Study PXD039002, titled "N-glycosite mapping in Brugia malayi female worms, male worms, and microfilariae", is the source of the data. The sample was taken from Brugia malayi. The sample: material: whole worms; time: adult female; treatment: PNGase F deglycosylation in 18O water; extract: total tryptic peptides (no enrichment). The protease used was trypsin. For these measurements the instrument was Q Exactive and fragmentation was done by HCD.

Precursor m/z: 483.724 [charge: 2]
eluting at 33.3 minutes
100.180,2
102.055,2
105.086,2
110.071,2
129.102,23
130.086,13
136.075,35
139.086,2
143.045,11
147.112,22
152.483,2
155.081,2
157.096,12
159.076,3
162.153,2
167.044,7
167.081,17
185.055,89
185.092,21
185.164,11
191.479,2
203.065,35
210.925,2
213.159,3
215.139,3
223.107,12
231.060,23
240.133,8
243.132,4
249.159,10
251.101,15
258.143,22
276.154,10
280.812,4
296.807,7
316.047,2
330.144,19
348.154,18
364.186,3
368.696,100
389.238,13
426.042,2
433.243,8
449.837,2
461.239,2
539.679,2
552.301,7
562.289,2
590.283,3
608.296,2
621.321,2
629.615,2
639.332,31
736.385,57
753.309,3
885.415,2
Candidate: DDPSYIEK
Estimated confidence: 0.99
Other contenders: none found
Elemental formula: C42H63N9O17
Monoisotopic mass: 965.4342 Da
Bond coverage: 6 of 7
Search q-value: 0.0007
Stretches of unproven order: none
Peak assignments: 147.112 is y1, 276.154 is y2, 389.238 is y3, 552.301 is y4, 639.332 is y5, 736.385 is y6, 368.696 is y6++, 231.060 is b2, 129.102 is y1-H2O, 130.086 is y1-NH3, 258.143 is y2-H2O, 621.321 is y5-H2O, 203.065 is a2, 157.096 is internal PS-CO, 167.081 is internal PS-H2O, 185.092 is internal PS, 215.139 is internal IE-CO, 223.107 is internal SY-CO, 243.132 is internal IE, 251.101 is internal SY, 330.144 is internal PSY-H2O, 348.154 is internal PSY, 364.186 is internal SYI, 461.239 is internal PSYI, 590.283 is internal PSYIE, 102.055 is E immonium, 136.075 is Y immonium